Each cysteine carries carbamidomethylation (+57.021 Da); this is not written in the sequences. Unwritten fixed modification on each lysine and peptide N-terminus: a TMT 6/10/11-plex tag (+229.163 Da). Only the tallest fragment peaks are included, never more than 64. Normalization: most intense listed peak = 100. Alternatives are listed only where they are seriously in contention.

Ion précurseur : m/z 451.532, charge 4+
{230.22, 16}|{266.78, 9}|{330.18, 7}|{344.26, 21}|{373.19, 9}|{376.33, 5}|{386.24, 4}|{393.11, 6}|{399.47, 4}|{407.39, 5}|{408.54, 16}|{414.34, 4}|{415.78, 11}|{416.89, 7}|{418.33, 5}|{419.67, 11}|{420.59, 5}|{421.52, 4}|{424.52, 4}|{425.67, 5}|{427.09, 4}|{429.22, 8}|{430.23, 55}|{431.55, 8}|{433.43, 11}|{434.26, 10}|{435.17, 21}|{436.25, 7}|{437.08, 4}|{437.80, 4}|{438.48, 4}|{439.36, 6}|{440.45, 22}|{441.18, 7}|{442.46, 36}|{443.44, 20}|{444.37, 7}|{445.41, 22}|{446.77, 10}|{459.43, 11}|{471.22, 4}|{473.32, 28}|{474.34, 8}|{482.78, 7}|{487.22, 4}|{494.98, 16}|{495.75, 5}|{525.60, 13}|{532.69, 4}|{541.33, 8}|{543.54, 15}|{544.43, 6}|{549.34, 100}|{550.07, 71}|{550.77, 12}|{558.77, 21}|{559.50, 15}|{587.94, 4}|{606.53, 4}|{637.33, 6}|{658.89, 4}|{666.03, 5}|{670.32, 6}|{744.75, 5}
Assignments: y1 +K (376.33), y2 +P (473.32), y5++ +ASK (494.98), y6++ +Q (558.77), y6+++ (373.19), b1 +R (386.24), b4++ +TAE (344.26), b5++ +Q (408.54), y6-H2O++ (550.07), b3-NH3 (541.33), y4++ or a2 (459.43), y2 13C (474.34)
First choice: RTAEQASKPK [99%]
Calculated mass: 1802.0983 Da | Explained intensity: 27% | Backbone bonds with an ion: 5 of 9 | Protein match: Zinc finger C3H1 domain-containing protein (ZFC3H1, O60293) | Organism: Homo sapiens | Measured neutral mass: 1802.099 Da | Residues whose order the peaks leave open: T2-E4, A6-K8

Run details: The sample was taken from Homo sapiens. The study used BioID2 proximity labeling in intact cells to find proteins that selectively interact with the GTP-bound (active) form of Gαi1. Biotinylated proteins from cells expressing BioID2-tagged Gαi1 constructs, including a constitutively active mutant, were compared by TMT 10-plex quantitative proteomics. All conditions are multiplexed in one pooled, fractionated sample. Proteolysis: trypsin. MS instrument: Orbitrap Fusion | fragmentation: CID. Fragment m/z values are accurate only to about 0.5.